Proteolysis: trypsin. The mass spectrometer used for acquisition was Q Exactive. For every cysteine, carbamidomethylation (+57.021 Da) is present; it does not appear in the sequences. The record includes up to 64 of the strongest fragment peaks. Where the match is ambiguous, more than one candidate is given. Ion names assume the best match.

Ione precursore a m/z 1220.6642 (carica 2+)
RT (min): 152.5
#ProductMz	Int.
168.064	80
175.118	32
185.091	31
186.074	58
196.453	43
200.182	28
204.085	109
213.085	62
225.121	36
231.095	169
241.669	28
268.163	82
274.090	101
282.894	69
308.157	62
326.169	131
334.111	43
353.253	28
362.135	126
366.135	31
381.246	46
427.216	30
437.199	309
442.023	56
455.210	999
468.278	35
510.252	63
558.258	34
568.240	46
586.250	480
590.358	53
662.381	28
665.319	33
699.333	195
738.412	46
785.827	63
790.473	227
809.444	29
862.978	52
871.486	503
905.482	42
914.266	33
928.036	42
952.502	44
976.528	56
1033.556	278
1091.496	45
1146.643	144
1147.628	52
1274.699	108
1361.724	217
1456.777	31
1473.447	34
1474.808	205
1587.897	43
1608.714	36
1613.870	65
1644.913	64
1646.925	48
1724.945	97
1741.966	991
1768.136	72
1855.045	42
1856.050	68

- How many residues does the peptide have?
  Peptide length = 23 residues.

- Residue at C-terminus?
  Lysine [K].

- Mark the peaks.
  int TE-H2O 213.085
b2 225.121
int TE 231.095
int LPG 268.163
b3-H2O 308.157
b3 326.169
int TEM 362.135
int LPGI 381.246
a4 427.216
b4-H2O 437.199
b4 455.210
int PGILS 468.278
a5 558.258
b5-H2O 568.240
b5 586.250
y5 590.358
b6 699.333
y7 790.473
y17-NH3^2 862.978
y17^2 871.486
y18^2 928.036
y9 976.528
y10 1033.556
y11 1146.643
y12 1274.699
y13 1361.724
y14 1474.808
y15 1587.897
y16 1644.913
y17-NH3 1724.945
y17 1741.966
y18 1855.045
y18 iso1 1856.050

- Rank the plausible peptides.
  (pyro)-QLTEMLPGILSQLGADSLSSLRK
Reliability: 99%

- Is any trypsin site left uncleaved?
  1 skipped, after R22.

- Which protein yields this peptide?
  Transcription factor BTF3 (btf3l4, A0A671V1W6), residues 93 to 115.

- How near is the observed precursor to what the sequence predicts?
  The deviation from the calculated m/z of 1220.6594 is +3.9 ppm.